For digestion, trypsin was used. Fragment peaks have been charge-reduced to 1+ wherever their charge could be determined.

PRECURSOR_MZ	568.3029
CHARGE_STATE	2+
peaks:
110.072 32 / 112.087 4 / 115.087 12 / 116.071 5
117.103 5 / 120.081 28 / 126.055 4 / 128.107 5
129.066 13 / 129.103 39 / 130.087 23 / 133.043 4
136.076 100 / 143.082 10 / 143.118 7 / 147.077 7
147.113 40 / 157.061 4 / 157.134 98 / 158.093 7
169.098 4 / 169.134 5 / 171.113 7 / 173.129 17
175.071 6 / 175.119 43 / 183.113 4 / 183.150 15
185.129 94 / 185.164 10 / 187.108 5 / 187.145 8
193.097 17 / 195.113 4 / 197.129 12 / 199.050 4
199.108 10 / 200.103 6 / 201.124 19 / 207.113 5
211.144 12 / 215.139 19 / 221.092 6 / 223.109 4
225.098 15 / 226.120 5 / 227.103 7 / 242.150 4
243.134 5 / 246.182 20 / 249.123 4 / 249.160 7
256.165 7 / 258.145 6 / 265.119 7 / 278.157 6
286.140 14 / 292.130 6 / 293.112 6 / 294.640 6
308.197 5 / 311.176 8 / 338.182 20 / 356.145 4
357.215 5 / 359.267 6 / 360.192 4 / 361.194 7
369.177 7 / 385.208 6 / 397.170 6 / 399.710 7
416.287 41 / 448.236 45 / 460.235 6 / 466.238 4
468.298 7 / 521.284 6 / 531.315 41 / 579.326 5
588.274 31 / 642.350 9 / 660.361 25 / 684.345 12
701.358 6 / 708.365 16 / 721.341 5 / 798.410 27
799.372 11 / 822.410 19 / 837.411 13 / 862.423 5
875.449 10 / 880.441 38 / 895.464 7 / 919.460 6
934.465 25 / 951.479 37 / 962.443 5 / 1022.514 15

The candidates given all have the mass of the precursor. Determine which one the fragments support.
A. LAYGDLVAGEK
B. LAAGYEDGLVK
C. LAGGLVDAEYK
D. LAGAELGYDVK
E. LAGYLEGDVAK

B: LAAGYEDGLVK.

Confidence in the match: firm
Assignments:
  136.076 immonium Y
  157.134 a_2
  185.129 b_2
  531.315 y_5
  416.287 y_4
  147.113 y_1
  129.103 y_1-H2O
  880.441 y_8
  951.479 y_9
  660.361 y_6
  130.087 y_1-NH3
  246.182 y_2
  193.097 internal GY-CO
  1022.514 y_10
  286.140 internal DGL
  129.066 internal AG
  115.087 internal AA-CO
  143.082 internal AA
  642.350 y_6-H2O
  143.118 internal GL-CO
  256.165 b_3
  265.119 internal YE-CO
  171.113 internal GL
  221.092 internal GY
  200.103 internal AAG
  385.208 internal DGLV
  293.112 internal YE
  292.130 internal AGY
  359.267 y_3